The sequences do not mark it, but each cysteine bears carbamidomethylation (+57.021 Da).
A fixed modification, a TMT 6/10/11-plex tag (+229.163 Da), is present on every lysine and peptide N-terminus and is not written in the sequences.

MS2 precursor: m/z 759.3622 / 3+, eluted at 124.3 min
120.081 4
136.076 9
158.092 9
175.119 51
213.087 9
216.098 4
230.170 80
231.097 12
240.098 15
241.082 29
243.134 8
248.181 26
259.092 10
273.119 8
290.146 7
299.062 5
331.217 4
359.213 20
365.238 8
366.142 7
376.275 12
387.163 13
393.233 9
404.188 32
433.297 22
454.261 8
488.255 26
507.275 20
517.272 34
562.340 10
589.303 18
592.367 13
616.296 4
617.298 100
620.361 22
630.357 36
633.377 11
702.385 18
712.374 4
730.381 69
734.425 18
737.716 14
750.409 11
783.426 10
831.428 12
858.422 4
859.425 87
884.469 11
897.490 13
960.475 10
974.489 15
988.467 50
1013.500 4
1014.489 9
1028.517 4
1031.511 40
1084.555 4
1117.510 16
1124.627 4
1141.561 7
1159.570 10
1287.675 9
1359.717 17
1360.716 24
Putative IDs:
* EEELEEEQGNTELINDR, 99%
Modifications: only the fixed ones
Elemental formula: C90[13C]4H151N24[15N]O40
Theoretical neutral mass: 2275.0655 Da
Precursor error: -0.3 ppm
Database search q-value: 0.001
Protein: Myosin-9 (MYH9, P35579)
Precursor neutral mass: 2275.065 Da
Specificity: one end was not made by the enzyme
Order not shown by the fragments: N10-E12
Interpreted peaks:
y1 175.12
y2 290.15
y3 404.19
y4 517.27
y5 630.36
y8 974.49
y9 1031.51
y10 1159.57
b1 359.21
b2 488.26
b3 617.30
b4 730.38
b5 859.43
b6 988.47
b7 1117.51
y1-NH3 158.09
y2-NH3 273.12
y3-NH3 387.16
y9-H2O 1013.50
y9-NH3 1014.49
y10-H2O 1141.56
b4-H2O 712.37
a1 331.22
a3 589.30
a4 702.39
a5 831.43
a6 960.48
internal TE-H2O 213.09
internal NT 216.10
internal TE 231.10
internal EE-H2O 241.08
internal EL 243.13
internal EE 259.09
tag ion 230.17

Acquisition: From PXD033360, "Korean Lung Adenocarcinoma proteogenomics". The sample was obtained from Homo sapiens. Conditions of this sample: material: lung tissue; clinical group: never-smoker lung adenocarcinoma without EGFR or ALK alteration; extract: tryptic peptides, high-pH reversed-phase fraction, global proteome; fraction: 4. Digestion was done with trypsin. Acquisition: HCD on Q Exactive.